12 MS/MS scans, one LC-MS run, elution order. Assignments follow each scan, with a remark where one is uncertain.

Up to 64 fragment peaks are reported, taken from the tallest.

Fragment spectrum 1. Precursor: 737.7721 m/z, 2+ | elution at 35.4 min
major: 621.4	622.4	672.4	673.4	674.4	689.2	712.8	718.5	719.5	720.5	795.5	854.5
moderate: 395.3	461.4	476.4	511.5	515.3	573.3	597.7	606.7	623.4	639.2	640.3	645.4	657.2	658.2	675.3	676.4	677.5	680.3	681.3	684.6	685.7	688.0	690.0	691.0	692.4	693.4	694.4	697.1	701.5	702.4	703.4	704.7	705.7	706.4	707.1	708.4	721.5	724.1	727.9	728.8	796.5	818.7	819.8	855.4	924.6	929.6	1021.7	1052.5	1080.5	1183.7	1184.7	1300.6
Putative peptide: M(+15.99)DC(+57.02)QEC(+71.04)PEGYR - very likely
Modifications: oxidation on M1, carbamidomethylation on C3 and propionamide on C6
Formula: C57H87N17O23S3
Mass error: -1.8 ppm
Order not fixed by the main ion series: M1-C3, P7-E8, G9-Y10
Labelled peaks:
y3 395.3
y5 621.4
y5 13C 622.4
b5 680.3
b5 13C 681.3
y6 795.5
y6 13C 796.5
b6 854.5
b6 13C 855.4
y7 924.6
y8 1052.5
b8 1080.5
b10 1300.6

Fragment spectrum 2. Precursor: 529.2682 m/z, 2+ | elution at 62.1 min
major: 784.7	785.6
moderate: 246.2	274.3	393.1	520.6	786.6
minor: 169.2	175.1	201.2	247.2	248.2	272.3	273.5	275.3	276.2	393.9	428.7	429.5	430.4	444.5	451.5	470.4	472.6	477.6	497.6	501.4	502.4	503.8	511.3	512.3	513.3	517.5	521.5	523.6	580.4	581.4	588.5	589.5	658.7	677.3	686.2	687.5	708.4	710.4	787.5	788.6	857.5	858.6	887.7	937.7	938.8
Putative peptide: C(+71.04)VPVC(+57.02)GVPR - toss-up
Labelled peaks:
a2 246.2
y2 272.3
b2 274.3
y7^2 393.1
parent-18^2 520.6
y5 588.5
y7 784.7
y7 13C 785.6
b7 786.6
b7 13C 787.5

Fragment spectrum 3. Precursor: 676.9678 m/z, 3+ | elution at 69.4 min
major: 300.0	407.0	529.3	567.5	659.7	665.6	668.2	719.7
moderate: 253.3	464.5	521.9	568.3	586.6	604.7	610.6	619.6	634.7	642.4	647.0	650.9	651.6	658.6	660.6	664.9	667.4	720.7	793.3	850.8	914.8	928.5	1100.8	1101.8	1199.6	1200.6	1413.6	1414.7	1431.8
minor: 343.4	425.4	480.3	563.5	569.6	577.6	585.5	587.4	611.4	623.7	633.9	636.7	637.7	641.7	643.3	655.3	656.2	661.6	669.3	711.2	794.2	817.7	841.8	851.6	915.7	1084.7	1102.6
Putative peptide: EAEN(+0.98)FHEEDDVDVRPAR - very likely
Modifications: deamidation on N4
Formula: C84H125N25O34
Mass error: -0.2 ppm
Order not fixed by the main ion series: E1-A2, V13-R14, P15-R17
Labelled peaks:
y5^2 300.0
y3 343.4
y7^2 407.0
y8^2 464.5
y9^2 521.9
y13^3 529.3
y14^3 567.5
y10^2 586.6
y15^3 610.6
y11^2 650.9
b11^2 658.6
b6-18 711.2
y12^2 719.7
y13^2 793.3
y14^2 850.8
y15^2 914.8

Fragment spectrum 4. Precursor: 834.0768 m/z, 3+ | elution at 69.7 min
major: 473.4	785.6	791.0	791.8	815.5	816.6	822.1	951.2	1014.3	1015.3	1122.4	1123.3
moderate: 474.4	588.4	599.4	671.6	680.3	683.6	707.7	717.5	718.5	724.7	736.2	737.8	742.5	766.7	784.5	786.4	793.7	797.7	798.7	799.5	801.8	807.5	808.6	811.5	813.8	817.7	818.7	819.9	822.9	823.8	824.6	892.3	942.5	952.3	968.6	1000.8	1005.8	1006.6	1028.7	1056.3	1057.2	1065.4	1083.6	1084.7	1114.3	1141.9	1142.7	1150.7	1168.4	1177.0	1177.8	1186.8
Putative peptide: KKDQVTAQEIFQDNHEDGPTAK selected as M+1 - toss-up; alternatively KKDQVTAQEIFQ(+0.98)DNHEDGPTAK - long shot; alternatively KKDQVTAQ(+0.98)EIFQDNHEDGPTAK - long shot; alternatively KKDQVTAQEIFQDN(+0.98)HEDGPTAK - long shot
Labelled peaks, taking the likeliest candidate:
y5 473.4
y5 13C 474.4
y6 588.4
b5 599.4
y7 717.5
b13^2 766.7
y21^3 791.0
y17^2 951.2
y9 968.6
b17^2 1014.3
b9 1028.7
y10 1083.6
y10 13C 1084.7
y20^2 1122.4
b21^2 or y21-18^2 1177.0

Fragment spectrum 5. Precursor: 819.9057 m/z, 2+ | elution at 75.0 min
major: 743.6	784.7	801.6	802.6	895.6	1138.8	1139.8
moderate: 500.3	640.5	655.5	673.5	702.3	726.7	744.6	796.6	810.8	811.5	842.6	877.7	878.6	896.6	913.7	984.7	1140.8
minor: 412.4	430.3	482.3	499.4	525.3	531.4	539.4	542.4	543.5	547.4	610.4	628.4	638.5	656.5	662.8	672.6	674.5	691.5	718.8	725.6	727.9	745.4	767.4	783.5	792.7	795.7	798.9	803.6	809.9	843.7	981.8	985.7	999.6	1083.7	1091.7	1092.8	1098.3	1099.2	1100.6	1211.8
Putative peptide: DAQGQPQAVPVSGDLR selected as M+1 - long shot; alternatively DAQGQPQ(+0.98)AVPVSGDLR - long shot
The extra dalton could be deamidation or an isotope peak.
Labelled peaks, taking the likeliest candidate:
b5 500.3
y5 547.4
y6-18 628.4
y14^2 726.7
y7 743.6
y7 13C 744.6
b8 796.6
parent-18^2 810.8
y8 842.6
y8 13C 843.7
b9-18 877.7
b9 895.6
b9 13C 896.6
y9 913.7
b11 1091.7
b11 13C 1092.8
y11 1138.8
y11 13C 1139.8

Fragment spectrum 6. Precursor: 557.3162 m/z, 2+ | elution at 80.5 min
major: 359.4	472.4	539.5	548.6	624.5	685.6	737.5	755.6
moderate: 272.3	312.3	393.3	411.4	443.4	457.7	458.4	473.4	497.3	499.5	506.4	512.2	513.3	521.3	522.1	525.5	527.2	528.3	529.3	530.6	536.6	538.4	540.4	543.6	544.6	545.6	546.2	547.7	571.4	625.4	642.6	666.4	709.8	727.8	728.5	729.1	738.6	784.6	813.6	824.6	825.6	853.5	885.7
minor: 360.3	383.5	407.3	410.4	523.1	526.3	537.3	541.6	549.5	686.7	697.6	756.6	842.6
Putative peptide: R(+14.02)TSLPC(+57.02)IPR - very likely
Modifications: methylation on R1 and carbamidomethylation on C6
Formula: C47H84N16O13S
Mass error: +4.8 ppm
Order not fixed by the main ion series: R1-S3, C6-R9
Labelled peaks:
y2 or b2 272.3
b3 359.4
b3 13C 360.3
b4 472.4
b4 13C 473.4
y4-17 528.3
y4 545.6
parent-18^2 548.6
y5 642.6
y6 755.6
y6 13C 756.6
b7-18 or y7-18 824.6

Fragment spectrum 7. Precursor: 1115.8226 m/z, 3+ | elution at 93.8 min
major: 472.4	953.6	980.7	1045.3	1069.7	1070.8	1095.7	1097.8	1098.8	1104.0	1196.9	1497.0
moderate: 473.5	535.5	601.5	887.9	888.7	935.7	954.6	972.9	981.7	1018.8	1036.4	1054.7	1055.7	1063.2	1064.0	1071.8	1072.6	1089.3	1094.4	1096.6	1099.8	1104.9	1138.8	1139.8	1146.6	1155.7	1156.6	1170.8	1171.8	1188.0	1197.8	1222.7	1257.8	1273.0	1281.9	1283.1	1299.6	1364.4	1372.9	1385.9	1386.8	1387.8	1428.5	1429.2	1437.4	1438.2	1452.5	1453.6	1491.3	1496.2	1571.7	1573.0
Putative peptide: GPAESPDEGITTTEGEGEC(+57.02)EQ(+0.98)TPEELEPVEK - very likely
Modifications: carbamidomethylation on C19 and deamidation on Q21
Formula: C137H213N33O62S
Mass error: +6.3 ppm
Order not fixed by the main ion series: G1-E4, S5-I10, G15-E16, G17-Q21, P23-L26, P28-K31
Labelled peaks:
y4 472.4
y4 13C 473.5
y9^2 535.5
y5 601.5
b10 953.6
y18^2 1045.3
b11 1054.7
b11 13C 1055.7
y9 1069.7
y9 13C 1070.8
y20^2 1146.6
b12 1155.7
b12 13C 1156.6
y10 1170.8
y21^2 1196.9
b26-18^2 1364.4
b14 1385.9
b14 13C 1386.8
y27^2 1496.2
b16 1571.7

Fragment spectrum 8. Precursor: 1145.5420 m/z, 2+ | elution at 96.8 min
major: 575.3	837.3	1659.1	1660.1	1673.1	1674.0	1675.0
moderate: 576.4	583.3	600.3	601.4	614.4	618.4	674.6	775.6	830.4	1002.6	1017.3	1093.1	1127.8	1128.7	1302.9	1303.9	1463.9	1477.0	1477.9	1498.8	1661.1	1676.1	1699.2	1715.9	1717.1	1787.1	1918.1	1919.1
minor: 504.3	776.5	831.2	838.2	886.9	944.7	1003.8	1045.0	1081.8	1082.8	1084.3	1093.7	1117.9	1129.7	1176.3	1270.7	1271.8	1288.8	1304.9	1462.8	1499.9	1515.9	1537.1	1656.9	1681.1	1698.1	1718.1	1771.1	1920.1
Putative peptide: QE(+14.02)C(+57.02)SIPVC(+57.02)GQDQVTVAMTPR - long shot; alternatively QEC(+57.02)SIPVC(+57.02)GQD(+14.02)QVTVAMTPR - long shot
The fragments leave the site open.
Labelled peaks, taking the likeliest candidate:
y4 504.3
y5 575.3
y5 13C 576.4
b5-18 614.4
y6 674.6
y7 775.6
y7 13C 776.5
y15^2 830.4
y16^2 886.9
y9 1002.6
y9 13C 1003.8
y19^2 1081.8
y10 1117.9
b11-18 1270.7
b11-17 1271.8
b11 1288.8
y12 1302.9
y13 1462.8
b13-17 1498.8
b13-17 13C 1499.9
b13 1515.9
y15 1659.1
y15 13C 1660.1
b15-18 1698.1
b15 1715.9
b15 13C 1717.1
b16 1787.1
b17 1918.1
b17 13C 1919.1

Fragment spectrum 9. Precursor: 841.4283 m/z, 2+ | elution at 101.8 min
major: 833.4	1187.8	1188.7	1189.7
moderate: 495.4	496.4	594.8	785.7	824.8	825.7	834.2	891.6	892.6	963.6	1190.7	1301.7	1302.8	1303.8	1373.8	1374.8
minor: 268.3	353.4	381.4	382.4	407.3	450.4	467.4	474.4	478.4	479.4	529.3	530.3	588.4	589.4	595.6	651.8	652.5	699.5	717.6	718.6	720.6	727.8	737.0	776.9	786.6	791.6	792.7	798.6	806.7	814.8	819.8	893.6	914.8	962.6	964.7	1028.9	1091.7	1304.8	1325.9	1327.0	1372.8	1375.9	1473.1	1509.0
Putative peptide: LPVANPQAC(+71.04)ENWLR - very likely
Modifications: propionamide on C9
Formula: C74H116N22O21S
Mass error: +0.9 ppm
Order not fixed by the main ion series: L1-V3, P6-Q7, W12-R14
Labelled peaks:
a4 353.4
b4 381.4
a5 467.4
y3 474.4
b5-17 478.4
b5 495.4
y4 588.4
y5-18 699.5
y5 717.6
b7 720.6
b8 791.6
y6 891.6
y7 962.6
y9 1187.8
y10 1301.7
y11 1372.8

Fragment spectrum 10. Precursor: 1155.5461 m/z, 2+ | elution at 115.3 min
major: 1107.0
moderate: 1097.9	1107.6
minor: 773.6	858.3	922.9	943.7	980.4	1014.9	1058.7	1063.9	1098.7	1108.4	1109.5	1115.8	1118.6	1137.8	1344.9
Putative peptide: IAS(+79.97)DEEIQGTKDAVIQDLER - likely
Labelled peaks:
y6 773.6
y16^2 922.9
y8 943.7
y17^2 980.4
y18-98^2 1014.9
y9 1058.7
y18^2 1063.9
parent-98^2 1107.0
b10-17 1107.6

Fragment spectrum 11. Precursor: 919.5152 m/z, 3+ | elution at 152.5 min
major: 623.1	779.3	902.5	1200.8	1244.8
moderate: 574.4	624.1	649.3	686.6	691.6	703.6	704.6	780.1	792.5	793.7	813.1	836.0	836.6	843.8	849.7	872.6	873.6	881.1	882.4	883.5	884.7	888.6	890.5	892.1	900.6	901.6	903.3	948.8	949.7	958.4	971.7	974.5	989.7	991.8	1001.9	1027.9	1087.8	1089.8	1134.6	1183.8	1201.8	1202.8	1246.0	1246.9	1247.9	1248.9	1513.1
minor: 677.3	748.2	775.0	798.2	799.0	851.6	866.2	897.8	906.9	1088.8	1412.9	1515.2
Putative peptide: SQTPAAFLSALLPSQPPPAAVNALGLPK - very likely
Modifications: none
Formula: C127H206N32O36
Mass error: -1.3 ppm
Peptide ends: one end was not made by the enzyme
Order not fixed by the main ion series: S1-F7, L8-A10, P13-Q15, A19-K28
Labelled peaks:
y12^2 574.4
y13^2 623.1
b7 703.6
b15-18^2 748.2
y16^2 779.3
y17^2 836.0
y18^2 892.1
b18^2 902.5
b10 974.5
y21^2 1027.9
b11 1087.8
b11 13C 1088.8
b12-17 1183.8
b12 or b25^2 1200.8
y13 1244.8
y13 13C 1246.0

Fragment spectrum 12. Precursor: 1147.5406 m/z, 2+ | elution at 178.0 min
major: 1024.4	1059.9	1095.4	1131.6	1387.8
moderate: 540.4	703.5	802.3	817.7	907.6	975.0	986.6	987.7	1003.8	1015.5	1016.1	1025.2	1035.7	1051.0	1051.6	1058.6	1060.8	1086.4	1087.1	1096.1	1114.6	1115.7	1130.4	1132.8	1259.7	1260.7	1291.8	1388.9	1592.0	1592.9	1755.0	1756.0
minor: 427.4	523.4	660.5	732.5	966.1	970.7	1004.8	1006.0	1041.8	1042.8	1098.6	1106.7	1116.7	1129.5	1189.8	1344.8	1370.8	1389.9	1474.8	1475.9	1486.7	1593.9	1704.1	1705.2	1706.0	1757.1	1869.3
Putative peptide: QGQIIYNWQGAQSTQDEVAAS - near certain
Modifications: none
Formula: C98H148N28O36
Mass error: +2.4 ppm
Peptide ends: one end was not made by the enzyme
Order not fixed by the main ion series: Q1-I4, T14-Q15, D16-S21
Labelled peaks:
b4 427.4
b5-17 523.4
b5 540.4
b6 703.5
b7 817.7
y9 907.6
b8-17 986.6
b8 1003.8
b8 13C 1004.8
y10 1035.7
y11 1106.7
b9-17 1114.6
b9 1131.6
b9 13C 1132.8
b11 1259.7
b11 13C 1260.7
y13 1291.8
b12-17 1370.8
b12 1387.8
b12 13C 1388.9
b13 1474.8
b13 13C 1475.9
y15 1592.0
y15 13C 1592.9
b15 1704.1
b15 13C 1705.2
y16 1755.0
y16 13C 1756.0

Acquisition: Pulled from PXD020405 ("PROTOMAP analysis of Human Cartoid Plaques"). Sample from Homo sapiens. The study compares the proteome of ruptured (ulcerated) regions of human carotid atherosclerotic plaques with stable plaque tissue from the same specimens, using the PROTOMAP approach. 100 µg protein extract separated on 10% SDS-PAGE; each lane cut into 22 bands, in-gel trypsin digestion; label-free LC-MS/MS on LTQ or LTQ Orbitrap Velos. Recorded for this sample: material: carotid atherosclerotic plaque tissue; clinical group: carotid atherosclerosis; method: SDS-PAGE in-gel tryptic digest, label-free LC-MS/MS; fraction: gel band 6. Digestion of the proteins employed trypsin. MS/MS fragmentation: CID. Expect fragment mass errors of up to 0.5 m/z.